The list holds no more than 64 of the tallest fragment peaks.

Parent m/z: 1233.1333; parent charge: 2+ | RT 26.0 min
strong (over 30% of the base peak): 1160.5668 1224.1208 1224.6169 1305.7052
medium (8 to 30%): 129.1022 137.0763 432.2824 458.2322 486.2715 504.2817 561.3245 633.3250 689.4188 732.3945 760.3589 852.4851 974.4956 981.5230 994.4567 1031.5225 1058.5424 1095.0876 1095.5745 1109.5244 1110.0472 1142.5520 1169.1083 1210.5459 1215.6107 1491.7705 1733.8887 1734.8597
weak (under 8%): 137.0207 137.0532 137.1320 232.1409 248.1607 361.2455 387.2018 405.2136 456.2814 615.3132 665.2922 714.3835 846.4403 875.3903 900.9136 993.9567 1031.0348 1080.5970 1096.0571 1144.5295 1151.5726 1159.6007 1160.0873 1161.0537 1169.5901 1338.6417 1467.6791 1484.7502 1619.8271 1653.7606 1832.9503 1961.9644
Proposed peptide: EFKVEVNQGEPQVEYKEALTK - 0.99
PTMs: none; Elemental formula: C110H173N27O37; Precursor error: +1.4 ppm; Taxon: Cellulophaga lytica
What each peak is: 129.1022 = y1-H2O; 248.1607 = y2; 361.2455 = y3; 387.2018 = b3-H2O; 405.2136 = b3; 432.2824 = y4; 456.2814 = int(KVEV); 486.2715 = b4-H2O; 504.2817 = b4; 561.3245 = y5; 615.3132 = b5-H2O; 633.3250 = b5; 689.4188 = y6; 714.3835 = b6-H2O; 732.3945 = b6; 846.4403 = b7; 852.4851 = y7; 974.4956 = b8; 981.5230 = y8; 1031.0348 = y18^2; 1031.5225 = b9; 1080.5970 = y9; 1095.0876 = y19^2; 1142.5520 = b10-H2O; 1151.5726 = b20-NH3^2; 1159.6007 = y20-H2O^2; 1160.0873 = b20^2; 1160.5668 = b10; 1224.1208 = p-H2O^2; 1224.6169 = p-NH3^2; 1305.7052 = y11; 1484.7502 = b13; 1491.7705 = y13; 1619.8271 = y14; 1733.8887 = y15; 1832.9503 = y16; 1961.9644 = y17
Likely interfering peptide: FTTEWFGEEKPTHDNSTPEGR, 2+, precursor 1233.06. Ions: 232.1409 = y2; 665.2922 = b5; 760.3589 = y7; 875.3903 = y8; 1210.5459 = y11; 1338.6417 = y12; 1467.6791 = y13; 1653.7606 = y15

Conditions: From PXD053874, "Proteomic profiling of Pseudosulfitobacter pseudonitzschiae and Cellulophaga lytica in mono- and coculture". The study's record names Cellulophaga lytica and Pseudosulfitobacter pseudonitzschiae. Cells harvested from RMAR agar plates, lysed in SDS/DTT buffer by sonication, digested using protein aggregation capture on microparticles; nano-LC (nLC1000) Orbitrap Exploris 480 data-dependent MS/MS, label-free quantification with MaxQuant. Sample conditions: material: cells from agar colonies; medium: RMAR agar (1.2% agar). Proteolysis: trypsin. Tandem mass spectra were obtained on Orbitrap Exploris 480 by means of HCD fragmentation.